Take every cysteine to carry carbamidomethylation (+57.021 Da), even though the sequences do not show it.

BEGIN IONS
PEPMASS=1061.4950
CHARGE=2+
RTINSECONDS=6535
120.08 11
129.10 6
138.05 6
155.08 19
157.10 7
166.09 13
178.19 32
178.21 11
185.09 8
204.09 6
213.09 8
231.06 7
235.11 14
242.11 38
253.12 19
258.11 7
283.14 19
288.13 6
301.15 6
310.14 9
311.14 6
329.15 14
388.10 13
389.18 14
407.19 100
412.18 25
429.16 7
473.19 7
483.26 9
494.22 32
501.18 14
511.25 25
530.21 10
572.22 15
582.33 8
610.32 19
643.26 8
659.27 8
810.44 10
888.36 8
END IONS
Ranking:
* ETTDTEQTPGQEVVLSPGSF [90%]
Molecular formula: C90H140N22O37
Calculated monoisotopic mass: 2120.9750 Da
Precursor error: +0.2 ppm
Intensity explained: 70%
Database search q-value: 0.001
Organism: Homo sapiens
Neutral mass: 2120.975 Da
Residues whose order the peaks leave open: E1-L15
Marked peaks:
166.09,y1 +F
253.12,y2 +S
310.14,y3 +G
407.19,y4 +P
494.22,y5 +S
235.11,y2-H2O
389.18,y4-H2O
213.09,b2-H2O
429.16,b4-H2O
530.21,b5-H2O
888.36,b8-H2O
155.08,PG internal
157.10,SP-CO internal
185.09,SP internal
242.11,SPG internal
258.11,EQ internal
283.14,PGQ internal
329.15,SPGS internal
412.18,PGQE internal
511.25,PGQEV internal
610.32,PGQEVV internal
120.08,immonium F

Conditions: Sample organism: Homo sapiens. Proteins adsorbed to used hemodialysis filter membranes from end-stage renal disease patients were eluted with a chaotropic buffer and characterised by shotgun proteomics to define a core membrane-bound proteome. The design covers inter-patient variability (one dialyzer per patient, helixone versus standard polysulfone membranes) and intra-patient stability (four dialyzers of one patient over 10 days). Digestion: trypsin. Fragment ions were generated by HCD.